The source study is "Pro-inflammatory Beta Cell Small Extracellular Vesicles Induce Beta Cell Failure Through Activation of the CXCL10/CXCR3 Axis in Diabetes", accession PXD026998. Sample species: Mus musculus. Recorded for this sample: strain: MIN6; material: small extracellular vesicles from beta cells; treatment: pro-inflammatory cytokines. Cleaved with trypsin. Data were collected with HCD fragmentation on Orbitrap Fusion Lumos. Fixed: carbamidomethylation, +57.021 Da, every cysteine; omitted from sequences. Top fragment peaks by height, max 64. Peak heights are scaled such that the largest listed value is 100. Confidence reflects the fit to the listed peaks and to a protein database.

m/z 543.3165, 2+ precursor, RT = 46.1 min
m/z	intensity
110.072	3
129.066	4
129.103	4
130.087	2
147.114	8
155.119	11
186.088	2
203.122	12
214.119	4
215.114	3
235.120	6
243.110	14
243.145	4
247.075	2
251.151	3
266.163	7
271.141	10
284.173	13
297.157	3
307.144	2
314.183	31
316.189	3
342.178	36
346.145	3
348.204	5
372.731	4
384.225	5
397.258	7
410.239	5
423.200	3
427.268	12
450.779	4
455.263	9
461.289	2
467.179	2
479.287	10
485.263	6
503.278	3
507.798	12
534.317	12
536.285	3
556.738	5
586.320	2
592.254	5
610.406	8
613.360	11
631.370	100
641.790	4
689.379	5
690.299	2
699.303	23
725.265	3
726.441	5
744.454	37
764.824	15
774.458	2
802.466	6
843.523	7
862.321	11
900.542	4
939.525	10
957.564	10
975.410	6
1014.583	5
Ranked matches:
* NAGVPLIHHK - likely
Neutral mass: 1084.618 Da
Ions assigned: y(1) = 147.114, y(2) = 284.173, y(4) = 534.317, y(6) = 744.454, y(6)^2+ = 372.731, y(7) = 843.523, y(8) = 900.542, y(8)^2+ = 450.779, b(2) = 186.088, b(3) = 243.110, b(4) = 342.178, b(8) = 802.466, b(9) = 939.525, y(1)-18 = 129.103, y(1)-17 = 130.087, y(2)-18 = 266.163, a(3) = 215.114, a(4) = 314.183, int(PLIH) = 461.289, immonium H = 110.072